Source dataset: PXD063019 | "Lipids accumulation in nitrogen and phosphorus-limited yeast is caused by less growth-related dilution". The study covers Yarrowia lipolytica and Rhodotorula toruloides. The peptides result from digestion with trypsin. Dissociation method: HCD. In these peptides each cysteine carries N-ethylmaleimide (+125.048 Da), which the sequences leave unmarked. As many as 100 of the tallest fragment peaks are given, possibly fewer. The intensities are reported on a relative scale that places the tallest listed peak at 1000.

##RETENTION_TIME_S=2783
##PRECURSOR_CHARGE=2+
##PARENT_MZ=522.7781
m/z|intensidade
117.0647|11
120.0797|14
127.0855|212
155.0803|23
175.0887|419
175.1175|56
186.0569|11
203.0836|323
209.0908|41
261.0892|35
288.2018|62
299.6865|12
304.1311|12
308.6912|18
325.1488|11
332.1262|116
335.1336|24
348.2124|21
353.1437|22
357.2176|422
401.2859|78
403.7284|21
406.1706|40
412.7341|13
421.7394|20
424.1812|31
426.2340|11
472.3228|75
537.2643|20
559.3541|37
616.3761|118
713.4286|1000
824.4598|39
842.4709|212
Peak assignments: 175.1175 (y1 +R); 288.2018 (y2 +L); 401.2859 (y3 +I); 472.3228 (y4 +A); 559.3541 (y5 +S); 616.3761 (y6 +G); 308.6912 (y6++); 713.4286 (y7 +P); 357.2176 (y7++); 842.4709 (y8 +E); 421.7394 (y8++); 203.0836 (b2 +AM); 332.1262 (b3 +E); 299.6865 (y6-H2O++); 348.2124 (y7-H2O++); 824.4598 (y8-H2O); 412.7341 (y8-H2O++); 175.0887 (a2); 304.1311 (a3); 127.0855 (int(PG-CO)); 155.0803 (int(PG)); 261.0892 (int(ME)); 426.2340 (int(PGSAI))
Proposed peptide: AMEPGSAILR (99%)
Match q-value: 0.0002; Residues the ladder does not order: A1-M2